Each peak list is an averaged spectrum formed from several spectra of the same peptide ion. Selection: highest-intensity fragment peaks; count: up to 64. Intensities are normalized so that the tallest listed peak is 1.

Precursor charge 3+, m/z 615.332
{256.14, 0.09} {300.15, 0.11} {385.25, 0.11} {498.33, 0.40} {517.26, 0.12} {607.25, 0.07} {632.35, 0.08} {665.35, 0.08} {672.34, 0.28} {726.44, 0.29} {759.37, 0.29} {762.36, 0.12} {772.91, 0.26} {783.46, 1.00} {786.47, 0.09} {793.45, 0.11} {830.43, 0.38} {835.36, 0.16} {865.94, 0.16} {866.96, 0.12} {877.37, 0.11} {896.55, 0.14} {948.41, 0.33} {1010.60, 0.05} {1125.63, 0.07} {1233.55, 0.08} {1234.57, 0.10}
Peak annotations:
  300.15 b3
  385.25 y3
  498.33 y4
  726.44 y6
  762.36 int. PWHNNI
  772.91 y13++
  783.46 y7
  830.43 y14++
  865.94 y15++
  896.55 y8
  948.41 b8
  1010.60 y9
  1233.55 b11
  1234.57 b11 isotope
Proposed peptides:
  LADPWHNNIGDIIIPR [very high, 99%]
Share of listed intensity explained: 68%
Backbone bonds with an ion: 10 of 15
Order not fixed by the main ion series: P4-N7, I14-R16

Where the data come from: Taxon: Zea mays. Fragmentation was done with CID.